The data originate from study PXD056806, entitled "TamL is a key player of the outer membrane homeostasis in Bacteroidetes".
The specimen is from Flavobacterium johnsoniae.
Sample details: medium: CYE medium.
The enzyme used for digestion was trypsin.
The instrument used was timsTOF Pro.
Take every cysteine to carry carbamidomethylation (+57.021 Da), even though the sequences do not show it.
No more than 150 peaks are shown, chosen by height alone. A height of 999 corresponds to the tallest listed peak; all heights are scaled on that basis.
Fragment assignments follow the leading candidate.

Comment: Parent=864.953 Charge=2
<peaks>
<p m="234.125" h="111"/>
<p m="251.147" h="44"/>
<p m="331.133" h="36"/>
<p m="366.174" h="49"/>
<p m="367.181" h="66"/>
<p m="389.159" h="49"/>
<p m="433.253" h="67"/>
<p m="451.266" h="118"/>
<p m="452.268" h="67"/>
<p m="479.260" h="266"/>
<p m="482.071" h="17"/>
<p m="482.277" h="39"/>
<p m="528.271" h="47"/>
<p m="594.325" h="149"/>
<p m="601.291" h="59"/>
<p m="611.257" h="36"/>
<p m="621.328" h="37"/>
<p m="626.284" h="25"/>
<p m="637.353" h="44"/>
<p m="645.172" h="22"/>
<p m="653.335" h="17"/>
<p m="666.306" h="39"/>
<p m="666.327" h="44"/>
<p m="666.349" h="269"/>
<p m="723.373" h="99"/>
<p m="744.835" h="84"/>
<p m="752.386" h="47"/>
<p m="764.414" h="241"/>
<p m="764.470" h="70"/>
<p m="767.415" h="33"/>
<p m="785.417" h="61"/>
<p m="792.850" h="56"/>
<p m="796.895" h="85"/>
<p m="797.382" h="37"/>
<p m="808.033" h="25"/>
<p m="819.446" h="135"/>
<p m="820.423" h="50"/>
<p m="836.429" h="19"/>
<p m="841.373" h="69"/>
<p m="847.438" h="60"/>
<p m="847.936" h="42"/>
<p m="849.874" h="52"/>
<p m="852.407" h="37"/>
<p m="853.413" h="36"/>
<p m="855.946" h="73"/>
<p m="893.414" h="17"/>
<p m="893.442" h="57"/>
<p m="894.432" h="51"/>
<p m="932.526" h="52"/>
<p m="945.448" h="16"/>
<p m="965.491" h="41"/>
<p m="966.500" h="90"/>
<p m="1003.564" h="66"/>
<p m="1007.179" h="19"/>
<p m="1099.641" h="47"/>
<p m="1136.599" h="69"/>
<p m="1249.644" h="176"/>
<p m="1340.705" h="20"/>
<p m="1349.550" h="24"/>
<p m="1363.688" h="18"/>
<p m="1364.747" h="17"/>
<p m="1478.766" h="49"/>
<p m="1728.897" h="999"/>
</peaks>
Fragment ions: 594.325 is y5 | 723.373 is y6 | 852.407 is y7 | 965.491 is y8 | 1478.766 is y12 | 251.147 is b2 | 366.174 is b3 | 479.260 is b4 | 764.414 is b6 | 451.266 is a4 | 855.946 is p-18^2 | 1728.897 is p | 452.268 is a4 isotope | 853.413 is y7 isotope
Match: LHDIWVLEELNGYK - firm
Modifications: none | Chemical formula: C81H121N19O23 | Explained intensity: 46% | Source protein: Heat shock protein HslJ (SAMN05444388_102151, A0A1M5IKW5) | Residues: 148-161 | Species: Flavobacterium johnsoniae | Observed mass: 1727.891 Da | Residues the ladder does not order: L1-H2, W5-V6, L10-K14